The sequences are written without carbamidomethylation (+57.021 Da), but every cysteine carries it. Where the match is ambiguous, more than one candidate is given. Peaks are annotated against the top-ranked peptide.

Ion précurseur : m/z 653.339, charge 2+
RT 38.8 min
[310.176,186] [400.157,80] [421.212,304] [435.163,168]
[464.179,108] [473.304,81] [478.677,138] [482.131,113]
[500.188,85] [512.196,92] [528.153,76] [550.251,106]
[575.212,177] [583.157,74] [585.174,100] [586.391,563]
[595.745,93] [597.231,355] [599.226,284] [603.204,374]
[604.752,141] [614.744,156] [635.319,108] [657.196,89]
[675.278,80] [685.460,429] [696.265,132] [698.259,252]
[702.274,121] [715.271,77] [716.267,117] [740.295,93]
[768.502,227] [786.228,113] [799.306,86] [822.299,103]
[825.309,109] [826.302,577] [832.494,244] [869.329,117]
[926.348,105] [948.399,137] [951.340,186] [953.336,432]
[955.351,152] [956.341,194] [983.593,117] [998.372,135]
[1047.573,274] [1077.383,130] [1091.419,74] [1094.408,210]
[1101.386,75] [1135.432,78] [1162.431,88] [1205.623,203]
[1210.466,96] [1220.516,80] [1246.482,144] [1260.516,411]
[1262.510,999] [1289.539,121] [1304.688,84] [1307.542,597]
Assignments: 473.304 [y4], 586.391 [y5 +I], 685.460 [y6 +V], 832.494 [y7 +M(+15.99)], 603.204 [b5-18], 702.274 [b6-18]
First choice: EETNM(+15.99)VIINVK
Match confidence: confident, 99%
PTMs: oxidation on M5 | Molecular formula: C55H96N14O20S | Calculated monoisotopic mass: 1304.6646 Da | Explained intensity: 15% | Bonds covered: 4 of 10 | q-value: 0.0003 | Stretches of unproven order: E1-N4, I8-K11

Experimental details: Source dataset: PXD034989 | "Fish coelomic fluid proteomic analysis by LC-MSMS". Digestion: trypsin. Analysis was carried out on timsTOF Pro.